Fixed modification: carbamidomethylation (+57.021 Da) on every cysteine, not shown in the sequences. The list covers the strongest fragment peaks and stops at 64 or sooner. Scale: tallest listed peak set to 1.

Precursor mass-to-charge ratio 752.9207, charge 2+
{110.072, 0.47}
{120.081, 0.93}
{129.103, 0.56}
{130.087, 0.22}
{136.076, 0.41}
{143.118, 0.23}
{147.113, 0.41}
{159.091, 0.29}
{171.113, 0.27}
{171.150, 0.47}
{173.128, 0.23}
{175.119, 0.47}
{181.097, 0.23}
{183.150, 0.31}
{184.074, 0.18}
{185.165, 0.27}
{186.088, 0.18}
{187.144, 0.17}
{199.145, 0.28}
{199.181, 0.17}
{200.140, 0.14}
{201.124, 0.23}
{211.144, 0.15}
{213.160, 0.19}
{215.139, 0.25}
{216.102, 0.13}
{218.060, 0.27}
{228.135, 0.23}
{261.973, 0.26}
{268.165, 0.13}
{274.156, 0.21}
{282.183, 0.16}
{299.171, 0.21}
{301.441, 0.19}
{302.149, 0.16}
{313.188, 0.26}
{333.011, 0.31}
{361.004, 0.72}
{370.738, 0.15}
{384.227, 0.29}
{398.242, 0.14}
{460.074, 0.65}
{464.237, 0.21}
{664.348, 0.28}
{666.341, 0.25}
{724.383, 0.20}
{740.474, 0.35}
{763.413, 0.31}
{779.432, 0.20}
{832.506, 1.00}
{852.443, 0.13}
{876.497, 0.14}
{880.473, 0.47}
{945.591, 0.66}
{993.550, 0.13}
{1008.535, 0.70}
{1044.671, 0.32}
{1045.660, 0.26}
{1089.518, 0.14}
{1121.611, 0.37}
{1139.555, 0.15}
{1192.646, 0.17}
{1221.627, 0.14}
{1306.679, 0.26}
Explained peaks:
y1 +R 175.119
y5 666.341
y6 +L 779.432
y7 +T 880.473
y8 +Q 1008.535
y9 +L 1121.611
y10 +A 1192.646
y11 +N 1306.679
b2 +VV 199.145
b3 +N 313.188
b4 +A 384.227
a2 171.150
int NAL 299.171
int VNAL 398.242
immonium F 120.081
Sequence: VVNALQTLCALFR (confidence 0.99)
Modified residues: only the fixed ones | Molecular formula: C67H113N19O18S | Theoretical neutral mass: 1503.8232 Da | Bond coverage: 8 of 12 | Source protein: Armadillo-like helical domain-containing protein 3 (armh3, Q6PGW3) | Position in protein: 97-109 | Organism: Danio rerio
Probably mixed in: LGEHNIVINEGTEQFITSEK, 3+, precursor 753.38. Ions: y1 147.113, b2 171.113, y4 464.237, b7 763.413, y7 852.443, b8 876.497, y10 1139.555

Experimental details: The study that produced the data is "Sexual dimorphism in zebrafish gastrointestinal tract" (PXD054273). Taxonomy: Danio rerio. Digested with trypsin. Setup: Q Exactive HF, HCD.